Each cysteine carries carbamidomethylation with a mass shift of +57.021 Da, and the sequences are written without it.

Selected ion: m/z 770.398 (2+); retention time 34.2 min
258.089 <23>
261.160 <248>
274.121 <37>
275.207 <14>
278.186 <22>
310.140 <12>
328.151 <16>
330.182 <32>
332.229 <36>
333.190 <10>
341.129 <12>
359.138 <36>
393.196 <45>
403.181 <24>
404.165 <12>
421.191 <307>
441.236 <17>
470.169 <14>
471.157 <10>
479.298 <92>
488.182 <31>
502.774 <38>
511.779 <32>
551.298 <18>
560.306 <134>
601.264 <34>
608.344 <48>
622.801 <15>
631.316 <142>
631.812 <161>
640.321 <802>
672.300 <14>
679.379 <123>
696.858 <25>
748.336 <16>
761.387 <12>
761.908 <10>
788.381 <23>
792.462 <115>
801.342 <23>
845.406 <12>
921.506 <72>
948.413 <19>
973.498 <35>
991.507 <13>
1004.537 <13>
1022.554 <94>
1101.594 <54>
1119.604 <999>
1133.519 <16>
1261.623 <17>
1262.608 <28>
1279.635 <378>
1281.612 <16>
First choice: FICPTEIAEFGKK
Certainty: 0.99
Other possibilities: none close
Chemical formula: C71H110N16O20S; Calculated mass: 1538.7803 Da; Source protein: Alkyl hydroperoxide reductase C (ahpC, Q1DC07); Termini: one end was not made by the enzyme
Assigned peaks:
258.089 <23> <int. CP>
261.160 <248> <b2>
274.121 <37> <int. IC>
275.207 <14> <y2>
278.186 <22> <?>
310.140 <12> <int. PTE-H2O>
328.151 <16> <int. PTE>
330.182 <32> <?>
332.229 <36> <y3>
333.190 <10> <int. FGK>
341.129 <12> <int. CPT-H2O>
359.138 <36> <int. CPT>
393.196 <45> <a3>
403.181 <24> <b3-H2O>
404.165 <12> <?>
421.191 <307> <b3>
441.236 <17> <int. PTEI>
470.169 <14> <?>
471.157 <10> <?>
479.298 <92> <y4>
488.182 <31> <int. CPTE>
502.774 <38> <y9-H2O++>
511.779 <32> <y9++>
551.298 <18> <y10-H2O++>
560.306 <134> <y10++>
601.264 <34> <?>
608.344 <48> <y5>
622.801 <15> <?>
631.316 <142> <y11-H2O++>
631.812 <161> <y11-NH3++>
640.321 <802> <y11++>
672.300 <14> <?>
679.379 <123> <y6>
696.858 <25> <y12++>
748.336 <16> <b6>
761.387 <12> <precursor-H2O++>
761.908 <10> <?>
788.381 <23> <?>
792.462 <115> <y7>
801.342 <23> <?>
845.406 <12> <?>
921.506 <72> <y8>
948.413 <19> <?>
973.498 <35> <?>
991.507 <13> <?>
1004.537 <13> <y9-H2O>
1022.554 <94> <y9>
1101.594 <54> <y10-H2O>
1119.604 <999> <y10>
1133.519 <16> <?>
1261.623 <17> <y11-H2O>
1262.608 <28> <y11-NH3>
1279.635 <378> <y11>
1281.612 <16> <?>

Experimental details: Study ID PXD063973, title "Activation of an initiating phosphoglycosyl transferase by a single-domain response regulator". Sample origin: Myxococcus xanthus DK 1622. Digested with trypsin. Instrument: Orbitrap Exploris 480; fragmentation: HCD.